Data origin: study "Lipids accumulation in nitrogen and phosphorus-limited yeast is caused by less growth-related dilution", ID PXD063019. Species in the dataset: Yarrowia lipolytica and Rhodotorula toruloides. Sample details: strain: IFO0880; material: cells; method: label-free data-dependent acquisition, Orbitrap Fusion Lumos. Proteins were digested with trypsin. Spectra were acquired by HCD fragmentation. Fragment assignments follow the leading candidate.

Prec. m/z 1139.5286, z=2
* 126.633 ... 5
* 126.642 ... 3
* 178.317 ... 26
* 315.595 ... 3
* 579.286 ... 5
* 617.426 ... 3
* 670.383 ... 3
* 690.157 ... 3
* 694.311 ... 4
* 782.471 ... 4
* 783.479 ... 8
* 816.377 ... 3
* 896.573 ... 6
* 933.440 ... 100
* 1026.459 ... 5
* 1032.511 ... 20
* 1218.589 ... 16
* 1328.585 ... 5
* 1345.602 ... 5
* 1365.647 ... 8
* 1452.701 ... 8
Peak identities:
933.440  y8+
1032.511  y9+
1218.589  y10+
1452.701  y12+
1365.647  y11+
579.286  y4+
1328.585  b12-NH3+
1345.602  b12+
694.311  y5+
Call: SLNNGPENSFWVPAADQEFR
Probability correct: 90%
Competing matches: nothing close
Molecular formula: C101H144N28O33
Theoretical neutral mass: 2277.0451 Da
Error: -1.1 ppm
Cleavages seen: 7 of 19
Observed mass: 2277.043 Da
Stretches of unproven order: S1-N8, P13-A15, Q17-R20